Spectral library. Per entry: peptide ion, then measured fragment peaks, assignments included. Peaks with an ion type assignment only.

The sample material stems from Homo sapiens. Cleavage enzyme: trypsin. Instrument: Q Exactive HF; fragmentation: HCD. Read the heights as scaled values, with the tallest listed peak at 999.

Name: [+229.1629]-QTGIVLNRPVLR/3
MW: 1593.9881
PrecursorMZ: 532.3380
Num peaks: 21
112.087 156 imm R-NH3
158.092 172 y1-NH3
169.134 118 int PV-CO
175.119 950 y1
197.129 168 int PV
230.170 409 whole tag
271.177 135 y2-NH3
330.234 148 a1
358.229 255 b1
459.277 132 b2
467.298 154 y4-NH3
484.324 625 y4
516.298 999 b3
601.387 326 a4
619.390 170 y11++
629.382 888 b4
728.450 416 b5
737.442 404 y6-NH3
850.526 413 y7-NH3
949.595 266 y8-NH3
1220.748 157 y11-NH3
Confidence: 0.99

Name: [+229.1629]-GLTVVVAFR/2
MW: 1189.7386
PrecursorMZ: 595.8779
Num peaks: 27
120.081 473 imm F
158.092 234 y1-NH3
175.119 661 y1
191.118 119 int AF-CO
201.123 86 int TV
219.113 80 int AF
230.170 650 whole tag
287.192 260 b1
305.161 209 y2-NH3
322.187 82 y2
372.281 140 a2
376.198 106 y3-NH3
400.276 152 b2
473.329 90 a3
483.313 95 b3-H2O
492.293 86 y4
501.323 481 b3
572.397 138 a4
582.381 112 b4-H2O
591.361 83 y5
600.392 999 b4
671.466 94 a5
690.430 90 y6
699.460 895 b5
791.477 131 y7
798.529 306 b6
869.565 121 b7
Confidence: 0.99

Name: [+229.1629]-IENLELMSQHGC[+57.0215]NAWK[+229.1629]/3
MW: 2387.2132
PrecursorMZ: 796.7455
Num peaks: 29
110.072 894 imm H
195.088 135 int HG
230.170 678 whole tag
243.134 44 int LE
315.259 111 a1
343.254 132 b1
357.177 39 int ENL
376.276 463 y1
472.297 167 b2
551.277 59 y7++
558.346 44 a3
562.355 330 y2
586.340 396 b3
633.393 175 y3
671.429 119 a4
699.424 335 b4
747.435 139 y4
800.472 111 a5
828.467 999 b5
907.466 119 y5
913.556 71 a6
941.551 471 b6
964.488 403 y6
1072.591 174 b7
1101.546 76 y7
1141.613 90 b8-H2O
1159.624 95 b8
1269.673 50 b9-H2O
1287.683 71 b9
Confidence: 0.99